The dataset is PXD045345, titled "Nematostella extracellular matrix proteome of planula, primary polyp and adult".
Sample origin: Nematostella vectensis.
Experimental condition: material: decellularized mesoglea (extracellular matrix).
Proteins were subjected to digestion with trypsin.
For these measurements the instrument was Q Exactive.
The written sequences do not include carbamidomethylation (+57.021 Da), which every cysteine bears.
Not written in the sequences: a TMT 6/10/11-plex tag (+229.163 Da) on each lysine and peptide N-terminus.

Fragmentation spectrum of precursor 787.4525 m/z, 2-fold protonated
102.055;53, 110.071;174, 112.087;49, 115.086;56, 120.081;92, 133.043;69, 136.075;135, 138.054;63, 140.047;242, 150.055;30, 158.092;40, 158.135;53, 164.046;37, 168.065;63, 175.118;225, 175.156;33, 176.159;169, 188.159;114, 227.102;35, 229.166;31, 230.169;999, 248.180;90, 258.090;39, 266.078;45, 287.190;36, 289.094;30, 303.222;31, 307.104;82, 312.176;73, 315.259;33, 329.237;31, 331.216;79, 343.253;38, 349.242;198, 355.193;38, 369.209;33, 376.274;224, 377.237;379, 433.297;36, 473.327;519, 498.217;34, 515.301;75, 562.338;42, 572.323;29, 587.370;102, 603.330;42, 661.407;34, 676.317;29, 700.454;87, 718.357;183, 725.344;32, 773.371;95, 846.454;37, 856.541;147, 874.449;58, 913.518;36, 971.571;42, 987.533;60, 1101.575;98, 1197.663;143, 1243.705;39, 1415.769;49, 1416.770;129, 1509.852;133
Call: FPEN[Deamidated]GVLNPK
Probability correct: 99%
Modifications: deamidation on N4
Calculated mass: 1572.8917 Da
Error: -0.8 ppm
Matched intensity: 53%
Bond coverage: 7 of 9
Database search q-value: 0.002
Measured neutral mass: 1572.890 Da
Order not fixed by the main ion series: P2-E3, G5-V6
Fragment annotation: 102.055 = E immonium, 120.081 = F immonium, 230.169 = whole tag, 349.242 = a1, 376.274 = y1, 377.237 = b1, 473.327 = y2, 498.217 = internal PEN[Deamidated]GV, 587.370 = y3, 603.330 = b3, 700.454 = y4, 718.357 = b4, 846.454 = a6, 856.541 = y6, 874.449 = b6, 971.571 = y7, 987.533 = b7, 1101.575 = b8, 1197.663 = y9